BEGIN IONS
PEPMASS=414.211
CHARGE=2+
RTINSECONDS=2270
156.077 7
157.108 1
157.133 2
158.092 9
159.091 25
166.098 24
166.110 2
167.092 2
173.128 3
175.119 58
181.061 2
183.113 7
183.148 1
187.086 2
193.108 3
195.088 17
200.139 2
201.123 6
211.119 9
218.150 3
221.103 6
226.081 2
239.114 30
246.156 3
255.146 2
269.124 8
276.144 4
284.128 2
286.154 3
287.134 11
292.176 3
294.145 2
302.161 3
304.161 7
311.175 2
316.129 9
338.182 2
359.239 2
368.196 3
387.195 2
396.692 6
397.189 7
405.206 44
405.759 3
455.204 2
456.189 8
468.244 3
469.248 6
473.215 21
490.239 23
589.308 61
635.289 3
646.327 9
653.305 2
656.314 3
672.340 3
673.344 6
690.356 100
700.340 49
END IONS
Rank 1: HTPM[+15.9949]VAR
Chance of being right: 0.75
Neutral mass: 826.407 Da
Interpreted peaks: y1 (175.119) | y2 (246.156) | y5 (589.308) | y6 (690.356) | b2 (239.114) | b6 (653.305) | y1-H2O (157.108) | y1-NH3 (158.092) | y6-H2O (672.340) | b2-H2O (221.103) | b6-H2O (635.289) | a2 (211.119) | prec-H2O 2+ (405.206)

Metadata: The sample analysed here came from Pseudomonas aeruginosa PAO1. Sample details: material: cells; medium: M9 minimal medium; time: 16 h (mid-log phase). Proteins were digested with trypsin. Run on Q Exactive.